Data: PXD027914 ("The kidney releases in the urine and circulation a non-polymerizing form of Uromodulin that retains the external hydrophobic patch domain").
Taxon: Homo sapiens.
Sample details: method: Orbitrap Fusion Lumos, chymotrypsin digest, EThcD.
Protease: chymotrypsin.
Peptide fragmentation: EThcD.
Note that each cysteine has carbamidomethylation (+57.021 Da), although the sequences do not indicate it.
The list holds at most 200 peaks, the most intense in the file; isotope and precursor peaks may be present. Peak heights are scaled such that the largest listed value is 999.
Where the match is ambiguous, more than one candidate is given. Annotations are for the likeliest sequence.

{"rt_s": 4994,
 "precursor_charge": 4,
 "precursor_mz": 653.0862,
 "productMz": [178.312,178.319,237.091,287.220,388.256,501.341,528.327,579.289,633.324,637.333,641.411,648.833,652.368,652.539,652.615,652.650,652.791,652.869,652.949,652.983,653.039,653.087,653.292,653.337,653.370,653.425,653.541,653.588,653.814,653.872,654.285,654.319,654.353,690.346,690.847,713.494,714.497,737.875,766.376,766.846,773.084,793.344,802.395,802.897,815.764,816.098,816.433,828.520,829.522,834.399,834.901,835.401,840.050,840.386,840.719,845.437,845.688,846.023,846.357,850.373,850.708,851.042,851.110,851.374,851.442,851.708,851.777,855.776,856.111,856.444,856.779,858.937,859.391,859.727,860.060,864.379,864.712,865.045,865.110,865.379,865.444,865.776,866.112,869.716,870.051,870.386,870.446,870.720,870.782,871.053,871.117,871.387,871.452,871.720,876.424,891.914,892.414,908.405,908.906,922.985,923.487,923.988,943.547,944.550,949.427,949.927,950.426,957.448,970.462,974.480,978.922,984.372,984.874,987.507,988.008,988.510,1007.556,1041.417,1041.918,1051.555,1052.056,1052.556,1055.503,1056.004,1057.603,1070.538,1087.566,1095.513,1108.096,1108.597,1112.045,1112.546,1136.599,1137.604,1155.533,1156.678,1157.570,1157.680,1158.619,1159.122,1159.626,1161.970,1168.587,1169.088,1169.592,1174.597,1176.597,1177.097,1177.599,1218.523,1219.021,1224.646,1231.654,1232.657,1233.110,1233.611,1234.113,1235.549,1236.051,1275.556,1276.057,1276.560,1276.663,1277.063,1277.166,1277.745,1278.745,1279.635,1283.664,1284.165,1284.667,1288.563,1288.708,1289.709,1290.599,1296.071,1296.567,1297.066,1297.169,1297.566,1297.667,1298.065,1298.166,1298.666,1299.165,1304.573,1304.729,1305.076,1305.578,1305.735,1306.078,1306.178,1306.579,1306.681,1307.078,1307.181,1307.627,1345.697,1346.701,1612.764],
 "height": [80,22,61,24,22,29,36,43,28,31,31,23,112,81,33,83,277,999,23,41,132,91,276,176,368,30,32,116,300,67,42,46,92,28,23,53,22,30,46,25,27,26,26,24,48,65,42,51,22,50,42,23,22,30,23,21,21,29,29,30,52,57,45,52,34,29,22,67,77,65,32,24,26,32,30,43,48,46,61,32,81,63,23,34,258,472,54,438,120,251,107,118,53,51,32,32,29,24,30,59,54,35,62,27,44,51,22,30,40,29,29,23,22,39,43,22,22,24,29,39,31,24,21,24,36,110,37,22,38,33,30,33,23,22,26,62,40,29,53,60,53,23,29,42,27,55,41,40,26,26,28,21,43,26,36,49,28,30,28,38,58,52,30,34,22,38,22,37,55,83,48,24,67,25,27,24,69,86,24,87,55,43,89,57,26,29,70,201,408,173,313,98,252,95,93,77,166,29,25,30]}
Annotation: 1176.597: y20++; 637.333: z5; 766.376: z6; 1007.556: z8; 1136.599: z9; 633.324: z10++; 690.346: z11++; 834.399: z14++; 891.914: z15++; 949.427: z16++; 1055.503: z18++; 1112.045: z19++; 1168.587: z20++; 1233.110: z21++; 388.256: c3; 501.341: c4; 713.494: c6; 828.520: c7; 943.547: c8; 1231.654: c11; 1345.697: c12; 737.875: c13++; 802.395: c14++; 922.985: c16++; 987.507: c17++; 1051.555: c18++; 1108.096: c19++; 1158.619: c20++; 815.764: c21+++; 1137.604: z9+H; 648.833: precursor-NH3++++; 653.087: precursor++++; 870.446: precursor+++; 653.337: precursor++++ isotope; 690.847: z11++ isotope; 714.497: c6 isotope; 802.897: c14++ isotope; 816.098: c21+++ isotope; 816.433: c21+++ 2nd isotope; 829.522: c7 isotope; 834.901: z14++ isotope; 835.401: z14++ 2nd isotope; 870.782: precursor+++ isotope; 871.117: precursor+++ 2nd isotope; 871.452: precursor+++ 3rd isotope; 892.414: z15++ isotope; 923.487: c16++ isotope; 923.988: c16++ 2nd isotope; 944.550: c8 isotope; 949.927: z16++ isotope; 950.426: z16++ 2nd isotope; 988.008: c17++ isotope; 988.510: c17++ 2nd isotope; 1052.056: c18++ isotope; 1052.556: c18++ 2nd isotope; 1056.004: z18++ isotope; 1108.597: c19++ isotope; 1112.546: z19++ isotope; 1159.122: c20++ isotope; 1159.626: c20++ 2nd isotope; 1169.088: z20++ isotope; 1169.592: z20++ 2nd isotope; 1177.097: y20++ isotope; 1177.599: y20++ 2nd isotope; 1232.657: c11 isotope; 1233.611: z21++ isotope; 1234.113: z21++ 2nd isotope; 1346.701: c12 isotope
Candidate sequences:
1) KEIILVDDNSSNEELKEKLTEY: 0.99
Mods: none | Error: +1.4 ppm | Bonds covered: 17 of 21 | From protein: Polypeptide N-acetylgalactosaminyltransferase 18 (GALNT18, Q6P9A2) | Measured neutral mass: 2608.316 Da